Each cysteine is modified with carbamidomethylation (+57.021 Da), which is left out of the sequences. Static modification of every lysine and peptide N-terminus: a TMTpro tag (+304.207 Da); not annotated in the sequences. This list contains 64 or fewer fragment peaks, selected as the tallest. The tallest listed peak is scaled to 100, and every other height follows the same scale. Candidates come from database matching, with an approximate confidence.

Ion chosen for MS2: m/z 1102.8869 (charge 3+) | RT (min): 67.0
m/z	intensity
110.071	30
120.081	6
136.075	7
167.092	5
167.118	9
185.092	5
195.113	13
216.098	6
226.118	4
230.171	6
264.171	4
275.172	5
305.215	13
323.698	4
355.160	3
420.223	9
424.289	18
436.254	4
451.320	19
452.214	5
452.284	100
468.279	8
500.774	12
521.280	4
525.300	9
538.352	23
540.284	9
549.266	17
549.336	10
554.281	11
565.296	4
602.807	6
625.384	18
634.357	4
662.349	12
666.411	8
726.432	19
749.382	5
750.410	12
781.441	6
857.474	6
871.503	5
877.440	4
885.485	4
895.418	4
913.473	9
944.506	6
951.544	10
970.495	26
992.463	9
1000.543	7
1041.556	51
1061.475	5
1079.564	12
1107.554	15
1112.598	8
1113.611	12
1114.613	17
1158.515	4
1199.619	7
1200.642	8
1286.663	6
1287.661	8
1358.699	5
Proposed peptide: FPPPQELSQDSFGSQASSAPSMTSSK
Confidence: high, 99%
Modified residues: only the fixed ones; Chemical formula: C131[13C]14H226N32[15N]4O49S; Calculated monoisotopic mass: 3305.6371 Da; Matched intensity: 58%; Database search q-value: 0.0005; Organism: Homo sapiens
Fragment assignments:
* 120.081 = immonium F
* 167.118 = internal PP-CO
* 185.092 = internal PS
* 195.113 = internal PP
* 216.098 = internal SQ
* 226.118 = internal PQ
* 305.215 = tag ion
* 355.160 = internal PQE
* 420.223 = internal PPPQ
* 424.289 = a1
* 451.320 = y1
* 452.214 = internal PPQE
* 452.284 = b1
* 521.280 = y7 2+
* 538.352 = y2
* 549.266 = internal PPPQE
* 549.336 = b2
* 565.296 = internal PPQEL
* 625.384 = y3
* 662.349 = internal PPPQEL
* 726.432 = y4
* 857.474 = y5
* 871.503 = b5
* 944.506 = y6
* 1000.543 = b6
* 1041.556 = y7
* 1112.598 = y8
* 1199.619 = y9
* 1286.663 = y10
* 1287.661 = y10 M+1

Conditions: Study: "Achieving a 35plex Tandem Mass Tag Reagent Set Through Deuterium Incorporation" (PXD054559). Origin (species): Homo sapiens. Recorded for this sample: material: cells. The protein sample was treated with trypsin for digestion. The experiment used HCD for fragmentation.